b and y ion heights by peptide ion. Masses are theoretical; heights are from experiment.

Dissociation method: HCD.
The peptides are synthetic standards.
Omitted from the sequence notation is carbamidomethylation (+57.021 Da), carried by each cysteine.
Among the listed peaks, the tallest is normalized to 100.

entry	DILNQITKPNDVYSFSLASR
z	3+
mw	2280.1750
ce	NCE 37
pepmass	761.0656
No.;m/e;abundance;label
1;175.119;20;y1
2;229.118;100;b2
3;262.151;9;y2
4;333.188;19;y3
5;342.202;21;b3
6;446.272;20;y4
7;456.245;14;b4
8;533.304;51;y5
9;584.304;15;b5
10;626.830;1;b11^2+
11;678.333;10;y12^2+
12;680.373;41;y6
13;697.388;5;b6
14;742.381;11;y13^2+
15;767.405;84;y7
16;792.904;3;y14^2+
17;798.436;4;b7
18;849.446;2;y15^2+
19;913.476;5;y16^2+
20;930.468;85;y8
21;970.497;2;y17^2+
22;1029.536;23;y9
23;1144.563;11;y10
24;1252.653;4;b11
25;1258.606;10;y11
26;1351.722;1;b12
27;1355.659;94;y12
28;1483.754;7;y13
29;1584.802;9;y14

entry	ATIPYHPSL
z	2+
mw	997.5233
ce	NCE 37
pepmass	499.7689
No.;m/e;abundance;label
1;110.071;100;H immonium
2;132.102;6;y1
3;173.092;26;b2
4;219.134;6;y2
5;316.187;36;y3
6;357.184;9;y6^2+
7;453.246;15;y4
8;616.309;4;y5
9;713.362;33;y6
10;826.446;3;y7

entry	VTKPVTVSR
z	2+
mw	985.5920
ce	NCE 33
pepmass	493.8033
No.;m/e;abundance;label
1;175.119;3;y1
2;201.123;4;b2
3;262.151;1;y2
4;329.218;1;b3
5;329.698;6;y6^2+
6;361.219;2;y3
7;393.745;13;y7^2+
8;444.269;2;y8^2+
9;462.267;5;y4
10;561.336;6;y5
11;658.388;100;y6
12;786.483;9;y7
13;887.531;3;y8

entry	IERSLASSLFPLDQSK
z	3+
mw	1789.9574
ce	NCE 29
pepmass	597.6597
No.;m/e;abundance;label
1;147.113;1;y1
2;234.145;1;y2
3;243.134;1;b2
4;344.187;44;y6^2+
5;362.203;3;y3
6;417.721;13;y7^2+
7;422.730;6;b8^2+
8;477.230;9;y4
9;479.272;2;b9^2+
10;486.267;1;b4
11;552.806;1;b10^2+
12;590.314;9;y5
13;599.351;1;b5
14;670.388;5;b6
15;687.367;100;y6
16;757.420;4;b7
17;834.436;28;y7
18;844.452;27;b8
19;947.520;2;y8
20;957.536;48;b9
21;1034.552;1;y9
22;1104.605;16;b10
23;1121.584;1;y10

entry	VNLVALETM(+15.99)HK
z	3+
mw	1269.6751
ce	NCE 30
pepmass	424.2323
No.;m/e;abundance;label
1;147.113;44;y1
2;214.119;59;b2
3;266.631;3;y4^2+
4;284.172;24;y2
5;327.203;52;b3
6;387.694;24;y6^2+
7;423.213;51;y7^2+
8;431.207;13;y3
9;472.747;24;y8^2+
10;497.308;4;b5
11;529.289;4;y9^2+
12;532.255;49;y4
13;586.311;9;y10^2+
14;661.297;80;y5
15;774.381;52;y6
16;845.419;100;y7
17;944.487;38;y8

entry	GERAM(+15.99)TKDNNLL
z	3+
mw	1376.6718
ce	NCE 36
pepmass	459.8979
No.;m/e;abundance;label
1;132.102;100;y1
2;172.090;3;b3^2+
3;187.071;10;b2
4;245.186;9;y2
5;281.126;3;b5^2+
6;331.650;3;b6^2+
7;343.172;30;b3
8;395.697;4;b7^2+
9;414.210;22;b4
10;453.211;24;b8^2+
11;482.742;4;y8^2+
12;510.232;55;b9^2+
13;561.245;53;b5
14;567.254;57;b10^2+
15;662.293;61;b6
16;790.388;11;b7
17;905.415;9;b8
18;1019.457;3;b9